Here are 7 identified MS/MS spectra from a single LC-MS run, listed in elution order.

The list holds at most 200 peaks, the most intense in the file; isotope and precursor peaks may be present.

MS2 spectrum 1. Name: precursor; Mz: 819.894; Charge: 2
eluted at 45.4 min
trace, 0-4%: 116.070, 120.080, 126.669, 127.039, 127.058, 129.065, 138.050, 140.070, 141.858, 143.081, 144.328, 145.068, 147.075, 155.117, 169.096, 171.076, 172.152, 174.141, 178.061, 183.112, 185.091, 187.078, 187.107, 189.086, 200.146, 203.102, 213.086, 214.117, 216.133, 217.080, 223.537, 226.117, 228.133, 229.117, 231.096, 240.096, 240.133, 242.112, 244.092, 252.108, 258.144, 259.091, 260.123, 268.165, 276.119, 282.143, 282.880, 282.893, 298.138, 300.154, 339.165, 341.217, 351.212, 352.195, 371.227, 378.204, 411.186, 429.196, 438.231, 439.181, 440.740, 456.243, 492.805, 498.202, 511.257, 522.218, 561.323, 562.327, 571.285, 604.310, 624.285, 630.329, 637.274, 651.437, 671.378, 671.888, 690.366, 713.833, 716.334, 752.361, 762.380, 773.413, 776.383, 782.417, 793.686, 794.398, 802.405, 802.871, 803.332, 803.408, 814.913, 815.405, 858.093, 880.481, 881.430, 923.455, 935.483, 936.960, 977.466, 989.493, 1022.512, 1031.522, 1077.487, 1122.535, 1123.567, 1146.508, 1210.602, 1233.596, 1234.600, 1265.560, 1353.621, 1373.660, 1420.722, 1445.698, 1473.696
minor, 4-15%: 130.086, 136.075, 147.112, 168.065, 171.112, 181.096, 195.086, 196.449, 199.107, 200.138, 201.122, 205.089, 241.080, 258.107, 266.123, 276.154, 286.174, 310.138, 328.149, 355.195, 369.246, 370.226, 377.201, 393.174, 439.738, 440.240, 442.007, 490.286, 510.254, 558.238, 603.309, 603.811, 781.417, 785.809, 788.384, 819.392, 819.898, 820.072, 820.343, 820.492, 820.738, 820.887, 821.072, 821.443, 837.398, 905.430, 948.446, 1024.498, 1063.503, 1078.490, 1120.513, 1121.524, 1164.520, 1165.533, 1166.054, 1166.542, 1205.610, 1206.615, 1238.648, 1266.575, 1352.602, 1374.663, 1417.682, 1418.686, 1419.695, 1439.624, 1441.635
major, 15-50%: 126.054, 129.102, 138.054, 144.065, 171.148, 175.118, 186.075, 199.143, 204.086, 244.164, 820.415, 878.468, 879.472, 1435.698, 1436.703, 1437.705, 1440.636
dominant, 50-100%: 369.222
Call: VVSSTSEEEEALTEK as its M+1 isotope
ID confidence: 90%
Bonds covered: 12 of 14
Assigned peaks: 129.102: y1-H2O; 130.086: y1-NH3; 147.112: y1; 171.148: a2; 172.152: a2+i; 199.143: b2; 200.146: b2+i; 258.144: y2-H2O; 268.165: b3-H2O; 276.154: y2; 286.174: b3; 355.195: b4-H2O; 377.201: y3; 378.204: y3+i; 456.243: b5-H2O; 490.286: y4; 561.323: y5; 562.327: y5+i; 624.285: y11-H2O^2; 690.366: y6; 948.446: y8; 1077.487: y9; 1078.490: y9+i; 1146.508: y10-H2O; 1164.520: y10; 1165.533: y10+i; 1166.542: y10+2i; 1265.560: y11; 1352.602: y12; 1439.624: y13; 1440.636: y13+i; 1441.635: y13+2i

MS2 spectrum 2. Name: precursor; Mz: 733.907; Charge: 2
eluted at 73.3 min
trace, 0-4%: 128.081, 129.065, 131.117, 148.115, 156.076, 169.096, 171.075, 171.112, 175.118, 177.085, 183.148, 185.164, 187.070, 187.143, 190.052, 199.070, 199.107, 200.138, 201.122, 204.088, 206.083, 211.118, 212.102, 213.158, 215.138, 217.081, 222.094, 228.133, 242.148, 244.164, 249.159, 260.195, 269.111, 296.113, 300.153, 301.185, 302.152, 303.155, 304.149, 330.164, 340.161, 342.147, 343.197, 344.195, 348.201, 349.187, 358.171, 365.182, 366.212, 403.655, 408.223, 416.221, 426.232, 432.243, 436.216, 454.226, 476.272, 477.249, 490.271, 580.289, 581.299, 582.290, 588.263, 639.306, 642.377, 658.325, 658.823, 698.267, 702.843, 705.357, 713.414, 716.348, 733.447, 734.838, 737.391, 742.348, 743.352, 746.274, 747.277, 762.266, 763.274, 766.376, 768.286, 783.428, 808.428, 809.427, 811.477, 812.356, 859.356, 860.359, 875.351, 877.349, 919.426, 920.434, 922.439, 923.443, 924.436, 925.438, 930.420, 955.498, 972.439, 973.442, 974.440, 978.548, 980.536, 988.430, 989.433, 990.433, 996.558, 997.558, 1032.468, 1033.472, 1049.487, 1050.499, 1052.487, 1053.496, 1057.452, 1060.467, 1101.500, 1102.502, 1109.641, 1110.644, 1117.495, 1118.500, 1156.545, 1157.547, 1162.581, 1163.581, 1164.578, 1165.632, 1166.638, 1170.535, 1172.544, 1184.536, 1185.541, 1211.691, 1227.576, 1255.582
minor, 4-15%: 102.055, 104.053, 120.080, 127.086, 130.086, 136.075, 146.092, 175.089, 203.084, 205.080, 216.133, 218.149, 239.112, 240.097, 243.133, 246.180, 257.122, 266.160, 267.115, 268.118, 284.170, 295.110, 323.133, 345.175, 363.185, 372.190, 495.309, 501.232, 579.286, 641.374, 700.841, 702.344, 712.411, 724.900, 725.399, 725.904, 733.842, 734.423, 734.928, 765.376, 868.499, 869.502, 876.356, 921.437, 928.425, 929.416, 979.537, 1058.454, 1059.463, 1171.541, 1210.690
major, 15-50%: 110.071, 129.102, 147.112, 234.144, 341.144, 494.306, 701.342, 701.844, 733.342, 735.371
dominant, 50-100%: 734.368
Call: QQTLQGVAFPLHK
ID confidence: 99%
Bonds covered: 10 of 12
Assigned peaks: 110.071: imm. H; 120.080: imm. F; 129.102: y1-H2O; 130.086: y1-NH3; 147.112: y1; 148.115: y1+i; 228.133: internal-GVA; 239.112: b2-H2O; 240.097: b2-NH3; 257.122: b2; 266.160: y2-H2O; 284.170: y2; 340.161: b3-H2O; 341.144: b3-NH3; 342.147: b3-NH3+i; 343.197: internal-QTL; 348.201: internal-PLH; 358.171: b3; 454.226: b4-NH3; 490.271: y9-NH3^2; 494.306: y4; 495.309: y4+i; 582.290: b5-NH3; 639.306: b6-NH3; 641.374: y5; 642.377: y5+i; 712.411: y6; 713.414: y6+i; 724.900: prec-H2O^2; 725.399: prec-NH3^2; 725.904: prec-NH3^2+i; 737.391: b7-H2O; 808.428: b8-H2O; 809.427: b8-H2O+i; 811.477: y7; 868.499: y8; 869.502: y8+i; 955.498: b9-H2O; 979.537: y9-NH3; 980.536: y9-NH3+i; 996.558: y9; 997.558: y9+i; 1109.641: y10; 1110.644: y10+i; 1165.632: b11-H2O; 1166.638: b11-H2O+i; 1210.690: y11; 1211.691: y11+i

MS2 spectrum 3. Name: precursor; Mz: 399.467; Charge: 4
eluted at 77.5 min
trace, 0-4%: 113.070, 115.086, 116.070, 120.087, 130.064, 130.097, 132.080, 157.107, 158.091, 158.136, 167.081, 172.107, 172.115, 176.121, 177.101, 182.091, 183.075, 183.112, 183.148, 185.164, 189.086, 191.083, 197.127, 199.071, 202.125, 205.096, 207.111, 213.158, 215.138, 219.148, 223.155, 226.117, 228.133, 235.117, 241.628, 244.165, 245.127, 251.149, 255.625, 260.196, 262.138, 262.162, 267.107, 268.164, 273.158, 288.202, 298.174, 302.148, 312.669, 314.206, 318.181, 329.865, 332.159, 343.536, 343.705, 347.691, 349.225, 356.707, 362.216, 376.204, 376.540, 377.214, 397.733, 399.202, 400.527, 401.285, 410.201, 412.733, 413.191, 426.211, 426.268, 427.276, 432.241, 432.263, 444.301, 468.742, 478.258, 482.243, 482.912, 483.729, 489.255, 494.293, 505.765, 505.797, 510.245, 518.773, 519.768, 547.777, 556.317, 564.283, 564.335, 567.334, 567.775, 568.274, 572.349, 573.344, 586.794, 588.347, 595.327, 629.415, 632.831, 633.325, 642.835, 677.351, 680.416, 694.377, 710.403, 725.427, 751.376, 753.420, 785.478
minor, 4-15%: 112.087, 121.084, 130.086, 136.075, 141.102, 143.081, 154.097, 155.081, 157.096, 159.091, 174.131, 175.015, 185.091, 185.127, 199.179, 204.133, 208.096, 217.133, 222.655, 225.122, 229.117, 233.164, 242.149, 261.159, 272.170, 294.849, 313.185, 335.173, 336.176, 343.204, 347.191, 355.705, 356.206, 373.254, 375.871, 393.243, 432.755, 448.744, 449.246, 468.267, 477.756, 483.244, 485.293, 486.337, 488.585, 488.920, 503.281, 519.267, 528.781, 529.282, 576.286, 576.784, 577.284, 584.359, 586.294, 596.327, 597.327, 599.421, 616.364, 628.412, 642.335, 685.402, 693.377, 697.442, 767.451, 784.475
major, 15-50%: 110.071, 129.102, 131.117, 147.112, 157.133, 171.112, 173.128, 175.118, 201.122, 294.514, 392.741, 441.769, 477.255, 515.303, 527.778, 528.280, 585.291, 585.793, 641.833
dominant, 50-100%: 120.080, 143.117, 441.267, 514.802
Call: LQALDTGWHELRR
ID confidence: 99%
Bonds covered: 10 of 12
Assigned peaks: 110.071: imm. H; 112.087: imm. R-NH3; 157.107: y1-H2O; 158.091: y1-NH3; 159.091: imm. W; 175.118: y1; 176.121: y1+i; 222.655: y3^2; 223.155: y3^2+i; 225.122: b2-NH3; 242.149: b2; 313.185: b3; 347.191: y5-NH3^2; 347.691: y5-NH3^2+i; 355.705: y5^2; 356.206: y5^2+i; 356.707: y5^2+2i; 426.268: b4; 427.276: y3-NH3; 444.301: y3; 448.744: y6^2; 449.246: y6^2+i; 468.742: y7-NH3^2; 477.255: y7^2; 477.756: y7^2+i; 478.258: y7^2+2i; 518.773: y8-H2O^2; 519.267: y8-NH3^2; 519.768: y8-NH3^2+i; 527.778: y8^2; 528.280: y8^2+i; 528.781: y8^2+2i; 529.282: y8^2+3i; 556.317: y4-NH3; 573.344: y4; 585.291: y9^2; 585.793: y9^2+i; 586.294: y9^2+2i; 586.794: y9^2+3i; 632.831: y10-H2O^2; 633.325: y10-NH3^2; 641.833: y10^2; 642.335: y10^2+i; 642.835: y10^2+2i; 677.351: y11^2; 693.377: y5-NH3; 694.377: y5-NH3+i; 710.403: y5
Another precursor seems to contribute: SILFMGK/2 at m/z 398.23, with 147.112: y1; 201.122: b2; 204.133: y2; 314.206: b3; 335.173: y3; 482.243: y4; 595.327: y5

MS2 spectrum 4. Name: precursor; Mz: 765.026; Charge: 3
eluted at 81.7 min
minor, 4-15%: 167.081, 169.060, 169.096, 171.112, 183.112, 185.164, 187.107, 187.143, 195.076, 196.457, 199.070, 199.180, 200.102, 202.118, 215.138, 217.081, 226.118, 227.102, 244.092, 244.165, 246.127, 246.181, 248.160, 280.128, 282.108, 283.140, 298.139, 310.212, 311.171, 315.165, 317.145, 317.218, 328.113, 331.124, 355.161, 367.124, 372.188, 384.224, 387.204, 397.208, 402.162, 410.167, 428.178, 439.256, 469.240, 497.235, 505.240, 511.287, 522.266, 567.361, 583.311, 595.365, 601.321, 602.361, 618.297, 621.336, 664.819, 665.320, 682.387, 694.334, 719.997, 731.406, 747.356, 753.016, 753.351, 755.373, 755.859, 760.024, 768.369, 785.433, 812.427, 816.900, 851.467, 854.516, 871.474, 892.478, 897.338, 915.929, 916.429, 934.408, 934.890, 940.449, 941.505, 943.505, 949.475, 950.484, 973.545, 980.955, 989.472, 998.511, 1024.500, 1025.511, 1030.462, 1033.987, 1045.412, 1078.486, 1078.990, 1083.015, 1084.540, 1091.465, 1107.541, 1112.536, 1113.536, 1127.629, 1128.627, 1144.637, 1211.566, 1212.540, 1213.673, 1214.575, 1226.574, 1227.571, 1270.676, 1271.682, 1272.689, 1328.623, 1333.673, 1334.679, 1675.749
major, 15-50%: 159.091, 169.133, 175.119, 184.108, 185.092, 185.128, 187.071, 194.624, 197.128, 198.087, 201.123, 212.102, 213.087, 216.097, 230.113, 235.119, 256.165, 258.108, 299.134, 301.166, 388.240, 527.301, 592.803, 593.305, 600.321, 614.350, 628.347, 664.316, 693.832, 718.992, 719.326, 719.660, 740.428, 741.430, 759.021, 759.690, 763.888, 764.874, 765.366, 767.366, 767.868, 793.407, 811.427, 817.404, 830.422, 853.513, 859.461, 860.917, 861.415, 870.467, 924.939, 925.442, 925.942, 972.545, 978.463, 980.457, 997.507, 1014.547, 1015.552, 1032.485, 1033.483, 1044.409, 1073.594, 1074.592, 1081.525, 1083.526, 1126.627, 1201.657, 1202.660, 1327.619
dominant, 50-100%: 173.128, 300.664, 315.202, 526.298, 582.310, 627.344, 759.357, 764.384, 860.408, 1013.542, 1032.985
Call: QTSQESVFSDVQLEDPDGRR
ID confidence: 99%
Bonds covered: 11 of 19
Assigned peaks: 175.119: y1; 194.624: y3^2; 202.118: a2; 212.102: b2-H2O; 213.087: b2-NH3; 230.113: b2; 299.134: b3-H2O; 300.664: y5^2; 301.166: y5^2+i; 317.145: b3; 328.113: internal-DPD; 388.240: y3; 428.178: b4-NH3; 582.310: y5-H2O; 583.311: y5-H2O+i; 592.803: y10^2; 593.305: y10^2+i; 600.321: y5; 601.321: y5+i; 693.832: y12^2; 694.334: y12^2+i; 759.021: prec-H2O^3; 759.357: prec-NH3^3; 759.690: prec-NH3^3+i; 760.024: prec-NH3^3+2i; 767.366: y13^2; 767.868: y13^2+i; 768.369: y13^2+2i; 816.900: y14^2; 817.404: y14^2+i; 915.929: y16-H2O^2; 916.429: y16-H2O^2+i; 924.939: y16^2; 925.442: y16^2+i; 925.942: y16^2+2i; 940.449: y8-NH3; 980.457: y17-NH3^2; 980.955: y17-NH3^2+i; 1032.485: y18^2; 1032.985: y18^2+i; 1033.483: y18^2+2i; 1033.987: y18^2+3i; 1083.015: y19^2; 1083.526: y19^2+i; 1091.465: b10-H2O; 1675.749: b15-H2O

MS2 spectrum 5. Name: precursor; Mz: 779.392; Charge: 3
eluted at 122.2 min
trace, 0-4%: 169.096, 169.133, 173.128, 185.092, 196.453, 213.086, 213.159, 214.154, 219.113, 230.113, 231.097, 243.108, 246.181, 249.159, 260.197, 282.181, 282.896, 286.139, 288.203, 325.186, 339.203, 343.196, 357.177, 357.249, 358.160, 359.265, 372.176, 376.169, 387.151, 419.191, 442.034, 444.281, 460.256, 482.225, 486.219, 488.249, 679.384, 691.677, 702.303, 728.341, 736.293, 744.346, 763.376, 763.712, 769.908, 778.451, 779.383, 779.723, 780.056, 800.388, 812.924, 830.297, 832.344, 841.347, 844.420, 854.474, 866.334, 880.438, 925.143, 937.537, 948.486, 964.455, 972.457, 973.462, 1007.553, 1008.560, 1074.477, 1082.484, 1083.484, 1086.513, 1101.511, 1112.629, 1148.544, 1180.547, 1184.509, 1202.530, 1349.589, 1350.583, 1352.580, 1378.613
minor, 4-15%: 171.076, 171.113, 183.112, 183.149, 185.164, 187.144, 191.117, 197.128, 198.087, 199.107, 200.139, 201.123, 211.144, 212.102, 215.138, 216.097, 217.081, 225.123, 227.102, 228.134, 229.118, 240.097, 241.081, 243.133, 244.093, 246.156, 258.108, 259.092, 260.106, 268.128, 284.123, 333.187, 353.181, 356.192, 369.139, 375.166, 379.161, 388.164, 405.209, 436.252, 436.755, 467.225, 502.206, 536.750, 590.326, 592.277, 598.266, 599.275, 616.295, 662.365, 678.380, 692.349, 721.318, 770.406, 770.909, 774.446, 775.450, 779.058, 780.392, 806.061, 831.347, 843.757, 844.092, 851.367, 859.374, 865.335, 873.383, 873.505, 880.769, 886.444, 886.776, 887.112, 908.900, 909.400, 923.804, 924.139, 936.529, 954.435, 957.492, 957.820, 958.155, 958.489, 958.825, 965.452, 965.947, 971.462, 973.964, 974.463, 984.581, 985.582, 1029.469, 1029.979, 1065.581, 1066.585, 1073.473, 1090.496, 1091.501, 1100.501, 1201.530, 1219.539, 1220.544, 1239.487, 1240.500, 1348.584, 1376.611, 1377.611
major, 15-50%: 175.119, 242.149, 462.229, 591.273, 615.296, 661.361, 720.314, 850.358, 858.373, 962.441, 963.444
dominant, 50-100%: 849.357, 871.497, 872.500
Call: SSTMNSQEPYNILPLASSQIR
ID confidence: 90%
Bonds covered: 10 of 20
Assigned peaks: 175.119: y1; 258.108: b3-H2O; 282.181: internal-PLA; 288.203: y2; 375.166: internal-PYN; 376.169: internal-PYN+i; 436.252: y8^2; 436.755: y8^2+i; 488.249: internal-PYNI; 590.326: y5; 661.361: y6; 662.365: y6+i; 736.293: b7; 774.446: y7; 775.450: y7+i; 779.383: prec^3; 779.723: prec^3+i; 780.056: prec^3+2i; 780.392: prec^3+3i; 854.474: y8-NH3; 865.335: b8; 866.334: b8+i; 871.497: y8; 872.500: y8+i; 873.505: y8+2i; 984.581: y9; 985.582: y9+i; 1239.487: b11; 1240.500: b11+i; 1352.580: b12

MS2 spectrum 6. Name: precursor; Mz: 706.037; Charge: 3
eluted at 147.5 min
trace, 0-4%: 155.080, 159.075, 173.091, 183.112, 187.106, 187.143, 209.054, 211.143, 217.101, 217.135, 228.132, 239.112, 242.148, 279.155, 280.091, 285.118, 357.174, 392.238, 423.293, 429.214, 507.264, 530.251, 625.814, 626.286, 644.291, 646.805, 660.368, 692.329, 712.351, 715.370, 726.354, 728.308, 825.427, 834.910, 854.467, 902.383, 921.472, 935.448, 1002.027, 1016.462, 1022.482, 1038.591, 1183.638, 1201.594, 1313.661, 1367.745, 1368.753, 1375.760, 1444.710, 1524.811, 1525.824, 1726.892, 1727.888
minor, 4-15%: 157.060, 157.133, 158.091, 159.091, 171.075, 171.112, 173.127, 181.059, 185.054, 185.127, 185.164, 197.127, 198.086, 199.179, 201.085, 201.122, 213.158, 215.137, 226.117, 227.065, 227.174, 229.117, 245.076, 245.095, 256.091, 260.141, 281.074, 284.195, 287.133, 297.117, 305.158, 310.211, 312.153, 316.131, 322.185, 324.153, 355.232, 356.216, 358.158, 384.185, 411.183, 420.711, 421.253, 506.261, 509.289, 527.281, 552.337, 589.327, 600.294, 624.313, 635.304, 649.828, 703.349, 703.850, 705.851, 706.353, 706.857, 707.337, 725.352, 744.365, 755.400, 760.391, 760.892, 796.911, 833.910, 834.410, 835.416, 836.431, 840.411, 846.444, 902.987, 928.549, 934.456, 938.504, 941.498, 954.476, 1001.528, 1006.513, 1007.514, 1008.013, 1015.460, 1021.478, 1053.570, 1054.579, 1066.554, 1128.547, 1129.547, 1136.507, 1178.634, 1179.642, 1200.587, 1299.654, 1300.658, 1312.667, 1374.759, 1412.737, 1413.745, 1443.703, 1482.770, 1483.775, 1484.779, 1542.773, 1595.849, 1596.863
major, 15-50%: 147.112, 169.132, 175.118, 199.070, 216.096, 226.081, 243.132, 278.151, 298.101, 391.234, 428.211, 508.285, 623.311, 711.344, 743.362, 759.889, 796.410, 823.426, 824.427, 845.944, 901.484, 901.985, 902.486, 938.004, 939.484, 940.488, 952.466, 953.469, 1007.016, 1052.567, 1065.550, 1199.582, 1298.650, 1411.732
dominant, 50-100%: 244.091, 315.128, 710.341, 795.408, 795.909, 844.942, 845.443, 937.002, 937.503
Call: NEALVALLRDGESLEDLMK
ID confidence: 99%
Bonds covered: 16 of 18
Assigned peaks: 147.112: y1; 157.133: internal-AL-CO; 171.112: internal-VA; 173.091: internal-EA-CO; 173.127: internal-SL-CO; 183.112: internal-SL-H2O; 185.127: internal-AL; 185.164: internal-LV-CO; 199.179: internal-LL-CO; 201.085: internal-EA; 201.122: internal-SL; 213.158: internal-LV; 215.137: internal-LE-CO; 216.096: a2; 217.101: a2+i; 226.081: b2-H2O; 227.065: b2-NH3; 227.174: internal-LL; 229.117: internal-DL; 243.132: internal-LE; 244.091: b2; 245.076: internal-ED; 245.095: b2+i; 260.141: y2-H2O; 278.151: y2; 279.155: y2+i; 284.195: internal-ALV; 287.133: a3; 297.117: b3-H2O; 298.101: b3-NH3; 315.128: b3; 316.131: b3+i; 355.232: internal-ALVA; 358.158: internal-LED; 391.234: y3; 392.238: y3+i; 411.183: b4-NH3; 428.211: b4; 429.214: b4+i; 506.261: y4; 507.264: y4+i; 527.281: b5; 635.304: y5; 646.805: y11^2; 703.349: y12^2; 703.850: y12^2+i; 759.889: y13^2; 760.391: y13^2+i; 760.892: y13^2+2i; 795.408: y14^2; 795.909: y14^2+i; 796.410: y14^2+2i; 796.911: y14^2+3i; 835.416: y7; 836.431: y15-NH3^2; 844.942: y15^2; 845.443: y15^2+i; 845.944: y15^2+2i; 846.444: y15^2+3i; 901.484: y16^2; 901.985: y16^2+i; 902.486: y16^2+2i; 902.987: y16^2+3i; 937.002: y17^2; 937.503: y17^2+i; 938.004: y17^2+2i; 938.504: y17^2+3i; 1001.528: y18^2; 1002.027: y18^2+i; 1021.478: y9; 1022.482: y9+i; 1136.507: y10

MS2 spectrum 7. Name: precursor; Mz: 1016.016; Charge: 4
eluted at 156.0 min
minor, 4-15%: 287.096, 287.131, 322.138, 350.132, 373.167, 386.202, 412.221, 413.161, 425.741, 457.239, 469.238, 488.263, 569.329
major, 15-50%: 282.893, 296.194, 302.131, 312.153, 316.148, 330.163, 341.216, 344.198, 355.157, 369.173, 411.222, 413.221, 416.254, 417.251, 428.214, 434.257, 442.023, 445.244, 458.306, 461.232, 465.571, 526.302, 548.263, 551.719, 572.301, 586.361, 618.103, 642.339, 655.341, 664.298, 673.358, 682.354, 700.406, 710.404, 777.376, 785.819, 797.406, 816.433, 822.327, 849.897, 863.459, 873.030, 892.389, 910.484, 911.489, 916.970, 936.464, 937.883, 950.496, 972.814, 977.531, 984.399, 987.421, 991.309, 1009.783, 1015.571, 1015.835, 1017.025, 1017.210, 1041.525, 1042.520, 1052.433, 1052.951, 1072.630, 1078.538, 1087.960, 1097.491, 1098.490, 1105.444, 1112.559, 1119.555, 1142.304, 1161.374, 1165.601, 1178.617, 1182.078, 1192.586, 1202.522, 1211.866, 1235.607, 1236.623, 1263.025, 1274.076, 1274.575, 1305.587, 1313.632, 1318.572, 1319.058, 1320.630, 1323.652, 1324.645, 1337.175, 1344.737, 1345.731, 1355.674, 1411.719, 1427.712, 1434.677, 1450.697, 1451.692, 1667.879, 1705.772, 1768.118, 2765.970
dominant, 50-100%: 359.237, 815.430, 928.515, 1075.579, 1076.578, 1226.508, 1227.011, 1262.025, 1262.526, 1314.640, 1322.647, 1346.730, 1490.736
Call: MVLTVEPGIYFINHLLDQALANSAQSC(cam)FIDNQVLAR
ID confidence: 90%
Bonds covered: 13 of 35
Assigned peaks: 287.131: internal-SAQ; 312.153: internal-TVE-H2O; 330.163: internal-TVE; 341.216: internal-QVL; 344.198: b3; 359.237: y3; 386.202: internal-LANS; 417.251: a4; 445.244: b4; 458.306: y4; 526.302: b5-H2O; 569.329: y5-NH3; 586.361: y5; 655.341: b6-H2O; 673.358: b6; 700.406: y6; 815.430: y7; 816.433: y7+i; 928.515: y8; 1075.579: y9; 1076.578: y9+i; 1235.607: y10; 1322.647: y11; 1323.652: y11+i; 1324.645: y11+2i; 1450.697: y12; 1451.692: y12+i; 1705.772: y15-NH3

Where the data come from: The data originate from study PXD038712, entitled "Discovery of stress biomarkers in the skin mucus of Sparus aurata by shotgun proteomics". Organism(s): Sparus aurata. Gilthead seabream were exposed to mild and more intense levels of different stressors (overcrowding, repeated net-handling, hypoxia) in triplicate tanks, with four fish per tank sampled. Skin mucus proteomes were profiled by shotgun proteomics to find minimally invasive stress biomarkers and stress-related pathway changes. Sample details: material: skin mucus; treatment: hypoxia. Protein digestion was performed with trypsin. Measurements were performed with Q Exactive as the instrument.